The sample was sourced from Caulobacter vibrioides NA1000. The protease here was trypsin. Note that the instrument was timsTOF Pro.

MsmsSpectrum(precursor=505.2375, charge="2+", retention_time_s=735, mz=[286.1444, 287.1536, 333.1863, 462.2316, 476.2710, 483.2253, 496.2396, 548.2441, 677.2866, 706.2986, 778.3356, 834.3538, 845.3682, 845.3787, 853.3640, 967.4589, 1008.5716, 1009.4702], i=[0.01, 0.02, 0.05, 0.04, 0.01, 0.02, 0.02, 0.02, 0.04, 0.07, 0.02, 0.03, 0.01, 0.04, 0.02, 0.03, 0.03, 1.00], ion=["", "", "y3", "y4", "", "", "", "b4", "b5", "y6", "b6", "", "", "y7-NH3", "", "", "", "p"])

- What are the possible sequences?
  - FREDETGR	0.99

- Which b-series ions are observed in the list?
  b4, b5 and b6.

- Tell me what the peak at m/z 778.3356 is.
  The signal at m/z 778.3356 is annotated b6: the first 6 residues (FREDET), charge 1+.

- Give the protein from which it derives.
  Thioesterase superfamily protein (CCNA_02169, A0A0H3CA05), residues 40 to 47.

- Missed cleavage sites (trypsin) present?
  Cleavage did not occur after R2; the total is 1.